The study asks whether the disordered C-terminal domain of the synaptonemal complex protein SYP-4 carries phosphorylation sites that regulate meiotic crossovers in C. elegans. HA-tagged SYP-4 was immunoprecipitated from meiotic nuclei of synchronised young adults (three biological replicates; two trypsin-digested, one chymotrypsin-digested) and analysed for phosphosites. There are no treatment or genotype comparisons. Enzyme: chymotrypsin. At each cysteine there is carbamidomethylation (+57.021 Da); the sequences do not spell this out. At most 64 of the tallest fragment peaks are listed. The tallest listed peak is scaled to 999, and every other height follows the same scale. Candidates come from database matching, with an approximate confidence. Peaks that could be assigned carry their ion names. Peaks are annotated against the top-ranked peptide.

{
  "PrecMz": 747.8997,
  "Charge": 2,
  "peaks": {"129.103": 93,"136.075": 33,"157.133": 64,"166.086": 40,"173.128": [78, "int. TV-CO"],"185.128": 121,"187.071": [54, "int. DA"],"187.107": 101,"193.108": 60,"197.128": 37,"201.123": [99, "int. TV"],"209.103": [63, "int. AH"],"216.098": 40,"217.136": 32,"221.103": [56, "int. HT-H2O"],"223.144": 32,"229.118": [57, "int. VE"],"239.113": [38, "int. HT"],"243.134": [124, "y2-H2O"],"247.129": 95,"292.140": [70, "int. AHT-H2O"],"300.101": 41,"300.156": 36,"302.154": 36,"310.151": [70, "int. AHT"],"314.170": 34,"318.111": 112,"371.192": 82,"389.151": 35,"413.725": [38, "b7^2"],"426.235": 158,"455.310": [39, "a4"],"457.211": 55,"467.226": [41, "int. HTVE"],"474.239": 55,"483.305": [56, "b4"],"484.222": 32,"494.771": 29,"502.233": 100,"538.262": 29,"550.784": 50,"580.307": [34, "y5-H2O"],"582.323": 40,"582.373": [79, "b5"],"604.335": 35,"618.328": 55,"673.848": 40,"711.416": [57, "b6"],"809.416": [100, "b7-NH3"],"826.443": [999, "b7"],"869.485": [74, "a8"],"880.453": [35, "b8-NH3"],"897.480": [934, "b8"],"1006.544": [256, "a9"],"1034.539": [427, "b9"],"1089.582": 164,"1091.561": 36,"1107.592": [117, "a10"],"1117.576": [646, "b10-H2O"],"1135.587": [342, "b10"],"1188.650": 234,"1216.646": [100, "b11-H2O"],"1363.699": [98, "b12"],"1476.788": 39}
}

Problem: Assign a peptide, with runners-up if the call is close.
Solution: RINVVEDAHTVEL [almost certain]